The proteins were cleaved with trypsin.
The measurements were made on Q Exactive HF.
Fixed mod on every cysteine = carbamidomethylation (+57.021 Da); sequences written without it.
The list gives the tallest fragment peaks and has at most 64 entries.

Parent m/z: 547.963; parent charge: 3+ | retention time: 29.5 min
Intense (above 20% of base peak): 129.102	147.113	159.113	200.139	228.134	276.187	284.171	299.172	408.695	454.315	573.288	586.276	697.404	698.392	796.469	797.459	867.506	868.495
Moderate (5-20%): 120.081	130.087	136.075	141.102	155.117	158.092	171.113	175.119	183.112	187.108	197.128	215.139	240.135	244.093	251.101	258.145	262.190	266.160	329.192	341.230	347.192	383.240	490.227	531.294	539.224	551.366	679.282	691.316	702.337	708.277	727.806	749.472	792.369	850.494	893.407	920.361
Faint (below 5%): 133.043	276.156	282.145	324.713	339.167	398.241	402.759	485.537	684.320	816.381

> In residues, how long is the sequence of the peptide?
It has 14 residues.

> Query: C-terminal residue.
It is lysine (K).

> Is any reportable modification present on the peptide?
Negative.

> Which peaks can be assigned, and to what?
147.113 [y1], 531.294 [y4], 691.316 [y5], 792.369 [y6], 893.407 [y7], 341.230 [b3], 454.315 [b4], 551.366 [b5], 276.187 [b5 2+], 324.713 [b6 2+], 749.472 [b7], 129.102 [y1-H2O], 130.087 [y1-NH3], 258.145 [y2-NH3], 586.276 [y10-NH3 2+], 133.043 [imm C(cam)]

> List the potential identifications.
ALRLPPTTTCQQQK
Assignment confidence: 99%